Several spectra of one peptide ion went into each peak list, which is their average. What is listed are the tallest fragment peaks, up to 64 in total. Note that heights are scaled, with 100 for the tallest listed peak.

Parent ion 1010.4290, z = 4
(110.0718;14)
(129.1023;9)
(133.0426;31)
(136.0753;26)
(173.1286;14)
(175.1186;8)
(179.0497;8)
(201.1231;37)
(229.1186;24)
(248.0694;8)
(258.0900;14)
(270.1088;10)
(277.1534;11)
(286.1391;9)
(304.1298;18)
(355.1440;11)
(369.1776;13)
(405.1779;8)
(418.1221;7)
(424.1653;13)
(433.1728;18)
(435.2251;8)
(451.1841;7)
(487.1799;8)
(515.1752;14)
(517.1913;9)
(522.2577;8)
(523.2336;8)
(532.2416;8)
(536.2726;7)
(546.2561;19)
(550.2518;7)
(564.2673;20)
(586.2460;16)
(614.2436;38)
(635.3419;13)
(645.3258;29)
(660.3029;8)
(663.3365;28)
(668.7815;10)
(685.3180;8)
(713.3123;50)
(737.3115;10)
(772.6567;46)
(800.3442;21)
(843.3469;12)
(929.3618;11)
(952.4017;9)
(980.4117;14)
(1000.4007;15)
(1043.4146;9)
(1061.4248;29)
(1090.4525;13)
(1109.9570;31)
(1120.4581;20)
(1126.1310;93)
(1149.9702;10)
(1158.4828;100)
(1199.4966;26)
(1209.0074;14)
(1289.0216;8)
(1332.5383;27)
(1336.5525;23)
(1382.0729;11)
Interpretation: VEGTYLPPC(cam)C(cam)VVSC(cam)TPPSC(cam)C(cam)QLHHAQASC(cam)C(cam)RPSY, almost certain, 99%
PTMs: carbamidomethylation on C9, carbamidomethylation on C10, carbamidomethylation on C14, carbamidomethylation on C19, carbamidomethylation on C20, carbamidomethylation on C29 and carbamidomethylation on C30
Formula: C166H256N50O54S7
Explained intensity: 75%
From protein: Keratin-associated protein 1-5 (KRTAP1-5, Q9BYS1)
Location: 125-158
Species: Homo sapiens
Order taken from the database: V1-E2, T4-Y5, P7-V11, S18-L22, A25-Q26, S28-Y34
Fragment matches: 929.3618 (y7), 1000.4007 (y8), 1199.4966 (y10), 1336.5525 (y11), 668.7815 (y11^2), 737.3115 (y12^2), 1061.4248 (y17^2), 1109.9570 (y18^2), 1158.4828 (y19^2), 772.6567 (y19^3), 1209.0074 (y20^2), 1289.0216 (y21^2), 1332.5383 (y22^2), 1382.0729 (y23^2), 1126.1310 (y28^3), 229.1186 (b2), 286.1391 (b3), 550.2518 (b5), 663.3365 (b6), 1149.9702 (y19-17^2), 369.1776 (b4-18), 532.2416 (b5-18), 645.3258 (b6-18), 201.1231 (a2), 522.2577 (a5), 635.3419 (a6), 248.0694 (internal SC(cam)), 258.0900 (internal PC(cam)), 277.1534 (internal YL), 355.1440 (internal PPC(cam)), 418.1221 (internal PC(cam)C(cam)), 435.2251 (internal GTYL), 451.1841 (internal EGTY), 515.1752 (internal PPC(cam)C(cam)), 517.1913 (internal PC(cam)C(cam)V), 614.2436 (internal PPC(cam)C(cam)V), 713.3123 (internal PPC(cam)C(cam)VV), 110.0718 (imm. H), 133.0426 (imm. C(cam)), 136.0753 (imm. Y)

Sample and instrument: Species sampled: Homo sapiens. Note that fragmentation was by HCD.